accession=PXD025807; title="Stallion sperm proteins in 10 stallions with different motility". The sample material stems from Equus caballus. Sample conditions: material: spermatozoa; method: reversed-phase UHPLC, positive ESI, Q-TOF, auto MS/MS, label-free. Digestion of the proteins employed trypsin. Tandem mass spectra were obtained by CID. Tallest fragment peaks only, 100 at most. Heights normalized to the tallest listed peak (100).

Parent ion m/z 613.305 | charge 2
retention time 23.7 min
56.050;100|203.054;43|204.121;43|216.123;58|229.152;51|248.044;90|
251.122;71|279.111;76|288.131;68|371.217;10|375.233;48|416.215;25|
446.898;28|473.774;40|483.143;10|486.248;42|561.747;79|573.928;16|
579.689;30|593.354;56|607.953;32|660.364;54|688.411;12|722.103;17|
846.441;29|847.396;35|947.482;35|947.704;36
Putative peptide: FMTWDVALSR
Probability correct: 90%
PTMs: none; Chemical formula: C56H84N14O15S; Monoisotopic mass: 1224.5961 Da; Matched intensity: 25%; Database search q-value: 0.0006; Stretches of unproven order: F1-M2, D5-A7, L8-R10
Labelled peaks: a2 at 251.122, b2 at 279.111, y3 at 375.233, y6 at 660.364, y7 at 846.441, y8 at 947.482